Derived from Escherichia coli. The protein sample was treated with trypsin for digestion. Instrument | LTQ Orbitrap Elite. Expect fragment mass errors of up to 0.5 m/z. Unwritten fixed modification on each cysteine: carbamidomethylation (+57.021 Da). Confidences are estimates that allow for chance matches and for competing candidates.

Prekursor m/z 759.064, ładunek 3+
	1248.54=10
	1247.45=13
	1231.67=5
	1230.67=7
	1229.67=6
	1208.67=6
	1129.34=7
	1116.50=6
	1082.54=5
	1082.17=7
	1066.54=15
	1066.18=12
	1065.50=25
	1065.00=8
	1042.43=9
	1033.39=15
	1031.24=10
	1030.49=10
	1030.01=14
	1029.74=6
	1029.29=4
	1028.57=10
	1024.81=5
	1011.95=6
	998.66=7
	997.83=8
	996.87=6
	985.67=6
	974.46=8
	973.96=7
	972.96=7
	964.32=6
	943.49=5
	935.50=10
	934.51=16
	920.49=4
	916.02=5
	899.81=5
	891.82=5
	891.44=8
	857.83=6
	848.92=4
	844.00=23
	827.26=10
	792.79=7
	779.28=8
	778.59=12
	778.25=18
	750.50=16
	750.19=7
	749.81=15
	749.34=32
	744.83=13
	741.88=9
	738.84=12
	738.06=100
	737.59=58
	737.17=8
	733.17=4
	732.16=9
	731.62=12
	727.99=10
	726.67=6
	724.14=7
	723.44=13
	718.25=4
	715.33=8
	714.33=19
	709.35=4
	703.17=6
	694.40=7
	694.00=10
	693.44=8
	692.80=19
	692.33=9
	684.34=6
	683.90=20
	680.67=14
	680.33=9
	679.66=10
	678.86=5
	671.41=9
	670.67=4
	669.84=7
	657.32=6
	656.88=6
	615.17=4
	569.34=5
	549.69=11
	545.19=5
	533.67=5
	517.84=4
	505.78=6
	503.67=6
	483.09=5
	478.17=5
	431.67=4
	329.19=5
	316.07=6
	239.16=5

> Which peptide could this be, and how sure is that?
#1 ISFVDRSEVLTHIGNEM[Oxidation]LAK - near certain, 99%

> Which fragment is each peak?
{"478.17": "y_4", "671.41": "y_12++", "683.90": "b_12-H2O++", "692.80": "b_12++", "718.25": "b_6", "749.34": "b_13++", "778.25": "y_7", "891.44": "y_8", "934.51": "b_8", "935.50": "b_8 isotope", "972.96": "b_17++", "1028.57": "y_9", "1033.39": "b_9", "1065.50": "b_19++", "1247.45": "b_11", "1248.54": "b_11 isotope"}